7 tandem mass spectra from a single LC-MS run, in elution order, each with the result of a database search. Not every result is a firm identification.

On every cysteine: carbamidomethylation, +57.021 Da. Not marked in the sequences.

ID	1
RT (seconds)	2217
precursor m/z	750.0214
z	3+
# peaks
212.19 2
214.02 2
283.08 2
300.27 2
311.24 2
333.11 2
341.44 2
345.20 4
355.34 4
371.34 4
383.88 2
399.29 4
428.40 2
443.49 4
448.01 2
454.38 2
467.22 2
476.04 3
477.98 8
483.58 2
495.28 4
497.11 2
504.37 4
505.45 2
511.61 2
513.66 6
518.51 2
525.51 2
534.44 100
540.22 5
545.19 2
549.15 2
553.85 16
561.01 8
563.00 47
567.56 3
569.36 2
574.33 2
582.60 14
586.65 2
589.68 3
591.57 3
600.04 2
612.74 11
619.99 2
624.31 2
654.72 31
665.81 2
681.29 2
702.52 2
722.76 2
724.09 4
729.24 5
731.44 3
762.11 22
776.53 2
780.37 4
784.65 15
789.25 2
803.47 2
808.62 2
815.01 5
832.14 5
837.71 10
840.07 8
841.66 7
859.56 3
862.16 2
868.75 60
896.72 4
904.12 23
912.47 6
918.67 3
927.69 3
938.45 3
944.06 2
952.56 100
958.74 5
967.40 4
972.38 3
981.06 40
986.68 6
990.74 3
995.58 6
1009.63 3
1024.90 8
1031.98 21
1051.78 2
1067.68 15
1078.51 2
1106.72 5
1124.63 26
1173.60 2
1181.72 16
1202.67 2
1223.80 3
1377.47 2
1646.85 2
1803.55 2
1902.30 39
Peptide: GETGPAGRP[+15.9949]GEVGP[+15.9949]P[+15.9949]GP[+15.9949]P[+15.9949]GPAGEK [long shot, 35%] / GETGPAGRP[+15.9949]GEVGP[+15.9949]P[+15.9949]GPP[+15.9949]GP[+15.9949]AGEK [long shot, 30%] / GETGPAGRP[+15.9949]GEVGP[+15.9949]P[+15.9949]GP[+15.9949]PGP[+15.9949]AGEK [long shot, 5%]
Localization is not certain.
Matched peaks (best match): 345.20 is b4, 477.98 is y10++, 495.28 is b6-H2O, 534.44 is y11++, 553.85 is b12-H2O++ or y12-H2O++, 563.00 is y12++ or b12++, 582.60 is b13-H2O++, 591.57 is b13++, 612.74 is y13++, 654.72 is y21+++, 724.09 is b16-H2O++, 762.11 is y16++, 784.65 is y8, 840.07 is y17++, 841.66 is y9, 859.56 is y18-H2O++, 868.75 is y18++, 896.72 is b10, 904.12 is y19++, 952.56 is y20++, 958.74 is b21++, 981.06 is y21++, 1031.98 is y22++, 1051.78 is b23++, 1067.68 is y11, 1124.63 is y12 or b12, 1181.72 is b13, 1223.80 is y13

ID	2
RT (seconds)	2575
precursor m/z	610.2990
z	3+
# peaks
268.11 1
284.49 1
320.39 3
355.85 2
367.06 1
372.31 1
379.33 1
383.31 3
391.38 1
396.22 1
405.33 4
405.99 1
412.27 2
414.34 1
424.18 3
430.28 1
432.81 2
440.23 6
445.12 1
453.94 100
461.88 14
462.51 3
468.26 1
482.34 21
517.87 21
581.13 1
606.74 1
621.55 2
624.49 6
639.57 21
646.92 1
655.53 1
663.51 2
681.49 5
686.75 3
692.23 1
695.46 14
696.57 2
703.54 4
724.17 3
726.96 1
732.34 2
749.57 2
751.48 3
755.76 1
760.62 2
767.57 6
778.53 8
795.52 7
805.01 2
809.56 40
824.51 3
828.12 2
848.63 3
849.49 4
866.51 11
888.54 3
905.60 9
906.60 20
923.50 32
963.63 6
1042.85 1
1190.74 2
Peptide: VGP[+15.9949]P[+15.9949]GPSGNAGPP[+15.9949]GPP[+15.9949]GPAGK [toss-up, 45%] / VGPP[+15.9949]GP[+15.9949]SGNAGPP[+15.9949]GPP[+15.9949]GPAGK [long shot, 20%]
Localization is not certain.
Matched peaks (best match): 320.39 is y7++, 383.31 is b4, 405.33 is y9++, 440.23 is b5, 453.94 is y10++, 462.51 is b11++, 482.34 is y11++, 517.87 is y12++, 624.49 is b7, 639.57 is y7, 681.49 is b8, 695.46 is y16++, 724.17 is y17++, 767.57 is a9, 795.52 is b9, 809.56 is y9, 828.12 is y19-H2O++, 849.49 is b10-NH3, 866.51 is b10, 905.60 is b11-H2O, 906.60 is y10, 923.50 is b11, 963.63 is y11

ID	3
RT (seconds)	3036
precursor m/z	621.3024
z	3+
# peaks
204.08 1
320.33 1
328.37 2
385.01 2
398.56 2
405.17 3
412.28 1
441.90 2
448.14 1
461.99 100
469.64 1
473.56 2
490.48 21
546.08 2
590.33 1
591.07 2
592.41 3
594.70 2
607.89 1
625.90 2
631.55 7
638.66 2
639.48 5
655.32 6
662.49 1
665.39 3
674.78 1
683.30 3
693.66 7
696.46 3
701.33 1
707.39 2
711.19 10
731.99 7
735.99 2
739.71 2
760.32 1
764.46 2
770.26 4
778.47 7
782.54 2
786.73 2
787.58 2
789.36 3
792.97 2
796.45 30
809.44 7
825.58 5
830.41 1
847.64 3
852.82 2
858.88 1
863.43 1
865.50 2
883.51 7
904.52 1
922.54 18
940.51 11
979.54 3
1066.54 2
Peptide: TGP[+15.9949]P[+15.9949]GPSGISGP[+15.9949]P[+15.9949]GPP[+15.9949]GPAGK [toss-up, 55%] / TGPP[+15.9949]GP[+15.9949]SGISGP[+15.9949]P[+15.9949]GPP[+15.9949]GPAGK [long shot, 5%]
Localization is not certain.
Matched peaks (best match): 461.99 is y10++, 490.48 is y11++, 639.48 is y7, 655.32 is a8, 665.39 is b8-H2O, 683.30 is b8, 696.46 is y8, 711.19 is y16++, 778.47 is b9-H2O, 796.45 is b9, 809.44 is y9, 865.50 is b10-H2O, 883.51 is b10, 922.54 is y10, 940.51 is b11, 979.54 is y11, 1066.54 is y12

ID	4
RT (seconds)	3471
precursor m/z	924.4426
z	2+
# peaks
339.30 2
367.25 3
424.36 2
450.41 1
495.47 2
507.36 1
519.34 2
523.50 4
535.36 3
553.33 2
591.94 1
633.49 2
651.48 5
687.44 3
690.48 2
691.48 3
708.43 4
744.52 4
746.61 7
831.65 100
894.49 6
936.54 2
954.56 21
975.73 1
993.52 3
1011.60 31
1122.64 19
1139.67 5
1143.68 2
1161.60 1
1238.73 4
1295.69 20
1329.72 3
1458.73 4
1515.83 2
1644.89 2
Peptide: GEP[+15.9949]GPVGVQGPP[+15.9949]GPAGEEGK [likely, 70%]
Matched peaks: 339.30 is b4-H2O, 519.34 is y5, 535.36 is b6-H2O, 553.33 is b6, 687.44 is y7, 691.48 is b8-H2O, 744.52 is y8, 746.61 is y16++, 831.65 is y18++, 894.49 is b10, 936.54 is y10-H2O, 954.56 is y10, 993.52 is y11-H2O, 1011.60 is y11, 1122.64 is y12-NH3, 1139.67 is y12, 1143.68 is b13-H2O, 1161.60 is b13, 1238.73 is y13, 1295.69 is y14, 1329.72 is b15, 1515.83 is b17

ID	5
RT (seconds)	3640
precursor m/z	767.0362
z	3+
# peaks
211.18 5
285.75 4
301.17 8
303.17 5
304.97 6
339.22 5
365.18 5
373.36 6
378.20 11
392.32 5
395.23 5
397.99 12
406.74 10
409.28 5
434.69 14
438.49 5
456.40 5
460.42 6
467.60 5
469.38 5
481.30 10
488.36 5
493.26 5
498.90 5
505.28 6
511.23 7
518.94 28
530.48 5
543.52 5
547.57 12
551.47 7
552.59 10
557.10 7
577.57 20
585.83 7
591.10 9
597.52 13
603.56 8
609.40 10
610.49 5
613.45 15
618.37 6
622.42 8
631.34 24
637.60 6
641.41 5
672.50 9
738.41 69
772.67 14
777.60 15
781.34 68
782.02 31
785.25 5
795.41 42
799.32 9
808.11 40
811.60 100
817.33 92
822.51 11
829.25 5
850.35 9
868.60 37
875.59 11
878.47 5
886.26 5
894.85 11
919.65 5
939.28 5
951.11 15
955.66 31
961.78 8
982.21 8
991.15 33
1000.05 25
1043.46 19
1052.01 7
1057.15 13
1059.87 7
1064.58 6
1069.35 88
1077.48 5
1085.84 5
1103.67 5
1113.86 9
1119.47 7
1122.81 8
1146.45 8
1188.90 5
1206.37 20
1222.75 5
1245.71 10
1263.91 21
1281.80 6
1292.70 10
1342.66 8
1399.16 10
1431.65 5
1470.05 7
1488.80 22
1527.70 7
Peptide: GEGGPP[+15.9949]GVAGPP[+15.9949]GGSGPAGP[+15.9949]P[+15.9949]GPQGVK [toss-up, 45%] / GEGGPP[+15.9949]GVAGPP[+15.9949]GGSGPAGPP[+15.9949]GP[+15.9949]QGVK [long shot, 20%]
Localization is not certain.
Matched peaks (best match): 301.17 is b4, 303.17 is y3, 493.26 is b6-H2O, 511.23 is b6, 518.94 is y11++, 547.57 is y12++, 591.10 is y13++, 738.41 is b9, 772.67 is y18-H2O++, 777.60 is b10-H2O, 781.34 is y18++, 795.41 is b10, 808.11 is y19-H2O++, 811.60 is y8, 817.33 is y19++, 868.60 is y9, 991.15 is y23-H2O++, 1000.05 is y23++, 1057.15 is y25++, 1119.47 is b14, 1245.71 is b16-H2O, 1263.91 is b16, 1342.66 is b17-H2O, 1431.65 is b18, 1488.80 is b19

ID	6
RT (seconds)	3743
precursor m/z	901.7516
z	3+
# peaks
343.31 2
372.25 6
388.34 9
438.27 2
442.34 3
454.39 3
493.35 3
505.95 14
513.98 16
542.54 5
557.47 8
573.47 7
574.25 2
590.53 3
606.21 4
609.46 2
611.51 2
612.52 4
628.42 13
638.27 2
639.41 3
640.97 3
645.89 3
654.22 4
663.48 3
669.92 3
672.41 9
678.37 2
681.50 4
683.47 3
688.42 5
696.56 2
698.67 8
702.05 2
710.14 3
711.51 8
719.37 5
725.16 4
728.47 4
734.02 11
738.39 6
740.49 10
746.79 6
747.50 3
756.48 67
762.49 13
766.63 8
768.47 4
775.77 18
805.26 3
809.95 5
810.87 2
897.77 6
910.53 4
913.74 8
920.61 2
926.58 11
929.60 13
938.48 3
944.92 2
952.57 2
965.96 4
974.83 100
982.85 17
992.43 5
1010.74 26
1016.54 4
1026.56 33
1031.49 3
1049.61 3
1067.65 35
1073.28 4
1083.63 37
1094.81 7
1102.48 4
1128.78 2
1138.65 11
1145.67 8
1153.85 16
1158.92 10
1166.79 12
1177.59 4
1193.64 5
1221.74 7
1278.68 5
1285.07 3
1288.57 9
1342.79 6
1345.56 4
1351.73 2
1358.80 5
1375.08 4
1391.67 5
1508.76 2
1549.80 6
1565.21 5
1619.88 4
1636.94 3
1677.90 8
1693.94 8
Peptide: GAP[+15.9949]GDRGEP[+15.9949]GPP[+15.9949]GPAGFAGPP[+15.9949]GADGQPGAK [long shot, 35%] / GAP[+15.9949]GDRGEPGPP[+15.9949]GP[+15.9949]AGFAGPP[+15.9949]GADGQPGAK [long shot, 5%] / GAP[+15.9949]GDRGEPGP[+15.9949]P[+15.9949]GPAGFAGPP[+15.9949]GADGQPGAK [long shot, 5%]
Localization is not certain.
Matched peaks (best match): 505.95 is y11++, 557.47 is y6, 609.46 is b7-H2O, 645.89 is b14++, 681.50 is b15++, 710.14 is b16++, 728.47 is a8, 756.48 is b8, 926.58 is b10, 952.57 is b21++, 974.83 is y22++, 1010.74 is y11, 1049.61 is y12-H2O, 1067.65 is y12, 1138.65 is y13, 1145.67 is y25++, 1166.79 is b26++, 1193.64 is b13, 1288.57 is y28++, 1342.79 is y15, 1619.88 is b18-NH3, 1636.94 is b18, 1693.94 is b19

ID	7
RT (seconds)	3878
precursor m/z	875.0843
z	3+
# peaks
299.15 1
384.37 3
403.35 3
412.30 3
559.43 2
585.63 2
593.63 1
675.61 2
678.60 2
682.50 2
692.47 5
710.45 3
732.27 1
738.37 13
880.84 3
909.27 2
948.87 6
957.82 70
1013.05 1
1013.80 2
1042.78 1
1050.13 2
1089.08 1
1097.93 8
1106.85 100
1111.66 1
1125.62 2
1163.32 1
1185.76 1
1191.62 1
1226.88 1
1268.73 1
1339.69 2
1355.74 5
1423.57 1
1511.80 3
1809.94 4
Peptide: GLAGLP[+15.9949]GQPGPP[+15.9949]GHP[+15.9949]GPP[+15.9949]GEP[+15.9949]GTDGAAGK [long shot, 20%] / GLAGLP[+15.9949]GQP[+15.9949]GPPGHP[+15.9949]GPP[+15.9949]GEP[+15.9949]GTDGAAGK [long shot, 5%]
Localization is not certain.
Matched peaks (best match): 384.37 is a5, 403.35 is y5, 412.30 is b5, 678.60 is y15++, 692.47 is b8-H2O, 710.45 is b8, 880.84 is y19++, 957.82 is y21++, 1097.93 is y24-H2O++ or y24-NH3++, 1106.85 is y24++, 1268.73 is b14, 1355.74 is y15

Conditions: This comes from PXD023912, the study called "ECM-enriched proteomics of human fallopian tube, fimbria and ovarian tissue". Taxon: Homo sapiens. Experimental condition: material: ovary; clinical group: healthy; extract: ECM-enriched fraction. Protein digestion was performed with trypsin. Instrument of acquisition: Q Exactive. Low-resolution MS/MS; allow 0.5 m/z on fragment masses.